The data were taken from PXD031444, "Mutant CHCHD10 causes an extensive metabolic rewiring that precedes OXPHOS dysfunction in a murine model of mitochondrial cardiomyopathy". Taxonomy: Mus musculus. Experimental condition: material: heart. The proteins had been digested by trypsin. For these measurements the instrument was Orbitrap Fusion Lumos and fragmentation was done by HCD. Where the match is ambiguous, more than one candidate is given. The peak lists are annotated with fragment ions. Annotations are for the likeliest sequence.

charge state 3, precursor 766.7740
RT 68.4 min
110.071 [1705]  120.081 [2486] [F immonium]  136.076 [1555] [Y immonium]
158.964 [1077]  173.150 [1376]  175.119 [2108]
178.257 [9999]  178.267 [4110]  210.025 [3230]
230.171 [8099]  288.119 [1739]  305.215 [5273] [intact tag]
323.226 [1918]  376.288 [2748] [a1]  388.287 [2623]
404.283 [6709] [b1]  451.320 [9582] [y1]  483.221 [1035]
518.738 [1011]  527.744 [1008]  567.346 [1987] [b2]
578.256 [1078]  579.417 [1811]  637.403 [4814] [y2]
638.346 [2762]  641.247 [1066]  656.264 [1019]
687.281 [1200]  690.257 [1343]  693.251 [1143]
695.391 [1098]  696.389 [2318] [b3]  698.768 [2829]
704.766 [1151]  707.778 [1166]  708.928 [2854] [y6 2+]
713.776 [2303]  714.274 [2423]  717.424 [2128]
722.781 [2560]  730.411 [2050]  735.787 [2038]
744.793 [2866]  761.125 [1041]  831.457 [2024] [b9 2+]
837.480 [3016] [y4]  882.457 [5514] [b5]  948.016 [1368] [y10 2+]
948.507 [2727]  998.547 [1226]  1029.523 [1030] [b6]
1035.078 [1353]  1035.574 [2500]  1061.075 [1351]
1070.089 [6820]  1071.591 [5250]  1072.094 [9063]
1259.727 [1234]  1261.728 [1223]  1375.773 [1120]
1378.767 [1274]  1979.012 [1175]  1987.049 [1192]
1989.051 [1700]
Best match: (tmtpro)-VYEADFK(tmtpro)AEWK(tmtpro)
Match confidence: 99%
Alternative assignments: none
Mods: a TMTpro tag on the N-terminus, a TMTpro tag on K7 and a TMTpro tag on K11; Formula: C90[13C]21H167N17[15N]6O28; Monoisotopic mass: 2297.2878 Da; Precursor mass error: +5.4 ppm; Matched intensity: 32%; Bond coverage: 8 of 10; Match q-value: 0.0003; Protein's organism: Mus musculus; Observed mass: 2297.300 Da